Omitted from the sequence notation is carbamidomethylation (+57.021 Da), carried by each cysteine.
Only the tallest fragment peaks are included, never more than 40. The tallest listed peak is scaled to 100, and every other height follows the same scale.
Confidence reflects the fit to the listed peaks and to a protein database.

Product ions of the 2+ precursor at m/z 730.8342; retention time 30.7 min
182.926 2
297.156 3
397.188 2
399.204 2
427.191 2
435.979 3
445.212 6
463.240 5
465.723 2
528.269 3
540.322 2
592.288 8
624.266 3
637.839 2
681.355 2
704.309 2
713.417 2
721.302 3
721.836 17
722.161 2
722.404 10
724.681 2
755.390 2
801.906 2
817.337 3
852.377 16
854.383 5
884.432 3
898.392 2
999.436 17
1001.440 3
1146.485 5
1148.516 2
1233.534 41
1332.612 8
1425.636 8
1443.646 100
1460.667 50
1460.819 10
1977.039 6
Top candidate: QVSFFMEECKR (confidence 99%)
Molecular formula: C63H97N17O19S2
Calculated monoisotopic mass: 1459.6588 Da
Explained intensity: 48%
Backbone bonds with an ion: 7 of 10
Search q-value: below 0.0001
Order not fixed by the main ion series: M6-E7, C9-R11
Assigned peaks: 297.156: b3-H2O, 445.212: b4-NH3, 463.240: y3, 592.288: y4, 704.309: y5-NH3, 721.836: prec-H2O++, 852.377: y6, 999.436: y7, 1146.485: y8, 1233.534: y9, 1332.612: y10, 1460.667: prec

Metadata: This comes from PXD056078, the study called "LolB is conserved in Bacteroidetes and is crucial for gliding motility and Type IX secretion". Sample from Flavobacterium johnsoniae. The protease here was trypsin. Data acquired on timsTOF Pro.